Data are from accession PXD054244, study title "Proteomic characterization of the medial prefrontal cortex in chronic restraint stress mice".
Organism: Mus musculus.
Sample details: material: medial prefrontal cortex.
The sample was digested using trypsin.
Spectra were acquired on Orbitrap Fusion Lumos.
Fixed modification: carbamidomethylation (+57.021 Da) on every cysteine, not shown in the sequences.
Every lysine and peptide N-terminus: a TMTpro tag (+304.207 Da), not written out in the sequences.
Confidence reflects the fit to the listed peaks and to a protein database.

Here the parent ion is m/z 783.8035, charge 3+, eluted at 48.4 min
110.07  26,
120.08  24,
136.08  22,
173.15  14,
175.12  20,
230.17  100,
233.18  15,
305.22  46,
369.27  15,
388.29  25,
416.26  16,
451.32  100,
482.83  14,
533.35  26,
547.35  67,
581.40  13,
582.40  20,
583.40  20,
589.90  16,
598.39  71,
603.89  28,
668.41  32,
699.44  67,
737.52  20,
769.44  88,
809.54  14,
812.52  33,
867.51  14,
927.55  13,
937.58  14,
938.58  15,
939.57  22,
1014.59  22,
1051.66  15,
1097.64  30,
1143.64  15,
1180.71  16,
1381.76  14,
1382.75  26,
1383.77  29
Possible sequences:
1. KLNELESDLTFK [high, 99%]
Matched intensity: 56% | Cleavages seen: 10 of 11 | Protein match: Pyridoxal-dependent decarboxylase domain-containing protein 1 (Pdxdc1, Q99K01) | Protein positions: 551-562 | Organism: Mus musculus | Observed mass: 2348.389 Da
Fragment matches:
y(1)	451.32
b(8)++	769.44
y(2)	598.39
y(3)	699.44
b(4)++	547.35
cleaved tag	305.22
y(4)	812.52
b(6)++	668.41
b(5)++	603.89
F immonium	120.08
y(6)	1014.59
b(1)	737.52
b(1)++	369.27
y(7)	1143.64
b(10)-H2O++	867.51
b(3)++	482.83
y(5)	927.55